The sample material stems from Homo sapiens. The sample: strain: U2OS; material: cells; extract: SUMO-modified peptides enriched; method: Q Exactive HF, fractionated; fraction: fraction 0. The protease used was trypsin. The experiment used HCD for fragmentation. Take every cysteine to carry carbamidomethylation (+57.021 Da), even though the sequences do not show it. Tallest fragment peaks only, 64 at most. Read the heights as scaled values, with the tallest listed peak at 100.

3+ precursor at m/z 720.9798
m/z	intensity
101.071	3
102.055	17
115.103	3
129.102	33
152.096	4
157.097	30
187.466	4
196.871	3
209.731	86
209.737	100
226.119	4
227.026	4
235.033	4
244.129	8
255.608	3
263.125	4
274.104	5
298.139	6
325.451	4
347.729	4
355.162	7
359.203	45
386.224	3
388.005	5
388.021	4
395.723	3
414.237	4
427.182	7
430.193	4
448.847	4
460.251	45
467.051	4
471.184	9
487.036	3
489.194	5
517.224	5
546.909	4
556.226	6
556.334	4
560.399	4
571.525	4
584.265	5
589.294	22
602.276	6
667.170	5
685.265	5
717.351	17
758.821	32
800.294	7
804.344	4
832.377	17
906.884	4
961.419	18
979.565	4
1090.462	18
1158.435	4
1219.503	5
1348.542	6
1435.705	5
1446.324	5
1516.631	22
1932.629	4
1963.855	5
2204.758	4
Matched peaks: [(359.203, "y3 +PSR"), (460.251, "y4 +T"), (589.294, "y5 +E"), (717.351, "y6 +Q"), (832.377, "y7 +D"), (961.419, "y8 +E"), (1090.462, "y9 +E"), (1219.503, "y10 +E"), (1348.542, "y11 +E"), (1516.631, "y13 +PA"), (758.821, "y13++"), (157.097, "b1 +[Carbamyl]-L"), (244.129, "b2 +S"), (430.193, "b4 +EG"), (517.224, "b5 +S"), (226.119, "b2-H2O"), (355.162, "b3-H2O"), (129.102, "a1"), (274.104, "int SEG"), (298.139, "int PAE"), (427.182, "int PAEE"), (556.226, "int PAEEE"), (685.265, "int PAEEEE"), (101.071, "Imm-Q"), (102.055, "Imm-E")]
Best hit: [Carbamyl]-LSEGSQPAEEEEDQETPSR [99%]
Mods: carbamylation on the N-terminus | Elemental formula: C85H133N25O41 | Intensity explained: 53% | Taxon: Homo sapiens | Order taken from the database: E3-G4, P7-A8, P17-R19